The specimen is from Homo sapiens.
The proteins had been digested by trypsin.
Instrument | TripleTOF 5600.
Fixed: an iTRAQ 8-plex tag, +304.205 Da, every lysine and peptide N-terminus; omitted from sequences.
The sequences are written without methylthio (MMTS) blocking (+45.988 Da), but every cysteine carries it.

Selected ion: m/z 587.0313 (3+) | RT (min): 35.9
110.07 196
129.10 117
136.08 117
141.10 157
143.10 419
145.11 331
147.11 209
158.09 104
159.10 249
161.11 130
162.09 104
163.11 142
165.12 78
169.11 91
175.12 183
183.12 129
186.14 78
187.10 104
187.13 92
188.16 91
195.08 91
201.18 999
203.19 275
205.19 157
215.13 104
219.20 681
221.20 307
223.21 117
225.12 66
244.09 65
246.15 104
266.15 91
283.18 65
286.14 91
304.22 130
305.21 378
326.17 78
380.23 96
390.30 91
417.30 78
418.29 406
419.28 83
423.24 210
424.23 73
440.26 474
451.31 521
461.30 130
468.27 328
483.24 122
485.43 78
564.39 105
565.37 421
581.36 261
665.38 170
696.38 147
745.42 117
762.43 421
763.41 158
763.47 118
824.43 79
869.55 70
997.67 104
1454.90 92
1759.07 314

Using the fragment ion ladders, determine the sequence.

The neutral mass calculated from the precursor m/z 587.0313 and charge 3+ is 1758.072 Da.

y ladder, read from the C-terminal end, beginning with water plus a proton (19.018):
y1 175.12: +156.10 = R
y2 246.15: +71.03 = A
y4 440.26: +194.11 = a gap consistent with P + P
y6 665.38: +225.12 = a gap (could be P + Q, in either order)
y7 762.43: +97.05 = P
Final y -> MH+: 996.65 = unidentified residues

Stepping through the b ions from the N-terminus, beginning from a proton (1.007):
b1 418.29: +417.28 = L/I with the terminal +304.21
b2 565.37: +147.08 = F
b3 997.67: +432.30 = K(+304.21)

Reading, N- to C-terminus: LFKP[gap 225.12][gap 194.11]AR (unresolved stretches are given as masses). Any L could be I.

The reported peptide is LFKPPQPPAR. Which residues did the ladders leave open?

- PQ: calculated 225.111, observed 225.12
- PP: calculated 194.106, observed 194.11
Whole peptide: calculated 1758.077 Da, measured 1758.072.

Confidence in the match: 0.99
Peak labels: 440.26 is y4 | 762.43 is y7 | 565.37 is b2 | 418.29 is b1 | 581.36 is p-NH3+++ | 423.24 is y4-NH3 | 175.12 is y1 | 665.38 is y6 | 997.67 is b3 | 246.15 is y2 | 266.15 is internal PPA | 390.30 is a1